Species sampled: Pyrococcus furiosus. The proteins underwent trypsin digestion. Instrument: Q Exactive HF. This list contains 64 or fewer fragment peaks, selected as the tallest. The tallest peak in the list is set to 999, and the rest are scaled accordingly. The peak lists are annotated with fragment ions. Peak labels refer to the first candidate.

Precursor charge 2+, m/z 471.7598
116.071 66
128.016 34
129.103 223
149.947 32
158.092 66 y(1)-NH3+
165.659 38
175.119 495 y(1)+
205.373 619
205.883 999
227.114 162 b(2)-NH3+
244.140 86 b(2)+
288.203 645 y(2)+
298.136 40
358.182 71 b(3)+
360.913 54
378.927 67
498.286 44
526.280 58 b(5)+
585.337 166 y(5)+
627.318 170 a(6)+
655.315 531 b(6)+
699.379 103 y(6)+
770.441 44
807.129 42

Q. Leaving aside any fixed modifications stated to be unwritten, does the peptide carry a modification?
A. No reportable modification.

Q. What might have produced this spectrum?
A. SRNPAEIR
P(correct): 0.99
Alternative assignments: nothing close

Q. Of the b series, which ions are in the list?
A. b2, b3, b5 and b6.

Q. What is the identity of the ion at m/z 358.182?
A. It is b(3)+ at m/z 358.182: the first 3 residues (SRN), charge 1+.